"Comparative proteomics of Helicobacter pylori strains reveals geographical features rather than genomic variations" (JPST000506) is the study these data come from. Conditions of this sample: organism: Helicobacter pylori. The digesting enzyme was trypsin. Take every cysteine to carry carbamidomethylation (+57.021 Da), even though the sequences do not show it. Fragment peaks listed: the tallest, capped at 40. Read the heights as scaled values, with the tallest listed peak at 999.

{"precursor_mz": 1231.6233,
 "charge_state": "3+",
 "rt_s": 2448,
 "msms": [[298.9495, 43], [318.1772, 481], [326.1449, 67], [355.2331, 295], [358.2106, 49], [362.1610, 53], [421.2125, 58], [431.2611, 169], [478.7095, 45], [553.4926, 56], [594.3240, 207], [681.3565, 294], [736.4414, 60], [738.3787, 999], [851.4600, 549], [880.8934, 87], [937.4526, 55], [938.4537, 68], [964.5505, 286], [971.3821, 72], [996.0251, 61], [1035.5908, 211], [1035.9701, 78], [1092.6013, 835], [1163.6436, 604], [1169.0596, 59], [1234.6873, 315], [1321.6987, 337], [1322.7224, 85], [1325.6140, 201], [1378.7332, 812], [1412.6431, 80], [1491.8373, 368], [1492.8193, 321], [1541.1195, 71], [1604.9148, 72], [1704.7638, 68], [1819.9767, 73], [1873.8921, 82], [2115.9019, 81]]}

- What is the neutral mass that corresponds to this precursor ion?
  The m/z less the proton mass (1.00728), all multiplied by 3, is 3691.848 Da.

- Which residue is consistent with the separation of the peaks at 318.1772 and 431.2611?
  Peak-to-peak difference 113.0839; matches leucine or isoleucine (L/I), residue mass 113.0841.

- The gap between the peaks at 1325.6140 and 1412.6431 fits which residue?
  Delta = 87.0291; match: serine (S) (residue mass 87.0320).

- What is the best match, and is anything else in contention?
  LIQPNNGGSGGSNESSGFGLGSAILGSAAGAILGSYIGNK (high)

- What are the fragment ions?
  318.18 → y3
431.26 → y4
594.32 → y5
681.36 → y6
738.38 → y7
851.46 → y8
964.55 → y9
1035.59 → y10
1092.60 → y11
1163.64 → y12
1234.69 → y13
1321.70 → y14
1378.73 → y15
1491.84 → y16
1604.91 → y17
1819.98 → y20
355.23 → b3
938.45 → b10
1325.61 → b14
1412.64 → b15
1873.89 → b20
326.14 → internal-PNN

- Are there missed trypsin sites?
  Missed sites: 0.